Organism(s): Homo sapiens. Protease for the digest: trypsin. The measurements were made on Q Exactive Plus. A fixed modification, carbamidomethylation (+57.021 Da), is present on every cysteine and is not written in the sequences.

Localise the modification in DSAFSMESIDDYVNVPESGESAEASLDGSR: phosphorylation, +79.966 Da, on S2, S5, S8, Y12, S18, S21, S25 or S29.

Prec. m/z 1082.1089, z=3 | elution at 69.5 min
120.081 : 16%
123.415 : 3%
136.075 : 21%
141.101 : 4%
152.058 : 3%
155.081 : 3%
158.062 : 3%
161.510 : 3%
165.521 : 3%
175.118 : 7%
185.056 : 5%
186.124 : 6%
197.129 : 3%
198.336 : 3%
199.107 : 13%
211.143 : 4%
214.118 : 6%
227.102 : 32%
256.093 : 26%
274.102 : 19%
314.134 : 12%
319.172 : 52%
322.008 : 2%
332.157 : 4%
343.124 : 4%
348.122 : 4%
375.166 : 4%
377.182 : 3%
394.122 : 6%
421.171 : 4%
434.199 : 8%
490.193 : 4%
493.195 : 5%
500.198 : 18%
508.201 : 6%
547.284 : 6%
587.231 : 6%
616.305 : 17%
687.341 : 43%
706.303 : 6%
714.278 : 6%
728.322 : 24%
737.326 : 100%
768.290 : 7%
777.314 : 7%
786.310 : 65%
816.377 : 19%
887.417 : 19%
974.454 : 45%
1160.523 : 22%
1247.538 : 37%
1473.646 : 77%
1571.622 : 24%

For y9++ at 493.195 and y6+ at 714.278, S25 gives a match and placement on S21 gives none. Evidence: y3+ at 319.172, y4+ at 434.199 and y5+ at 547.284. Fits S25. Does not fit S29. The signal assigned to y9++ at 493.195 and y6+ at 714.278 is compatible with S25 and not with S18. The site is S25: DSAFSMESIDDYVNVPESGESAEAS[Phospho]LDGSR.

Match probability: 99%
Ions assigned: 120.081 imm. F, 136.075 imm. Y, 175.118 y1+, 185.056 b2-H2O+, 186.124 VN-CO internal, 197.129 VP internal, 199.107 PE-CO internal, 214.118 VN internal, 227.102 PE internal, 256.093 b3-H2O+, 274.102 b3+, 314.134 PES internal, 319.172 y3+, 348.122 SME internal, 377.182 YVN internal, 394.122 DDY internal, 421.171 b4+, 434.199 y4+, 490.193 b5-H2O+, 493.195 y9++, 500.198 PESGE internal, 508.201 b5+, 547.284 y5+, 587.231 PESGES internal, 616.305 y6-H3PO4+, 687.341 y7-H3PO4+, 714.278 y6+, 737.326 y15-H3PO4++, 768.290 b7+, 777.314 y15-H2O++, 786.310 y15++, 816.377 y8-H3PO4+, 887.417 y9-H3PO4+, 974.454 y10-H3PO4+, 1160.523 y12-H3PO4+, 1247.538 y13-H3PO4+, 1473.646 y15-H3PO4+, 1571.622 y15+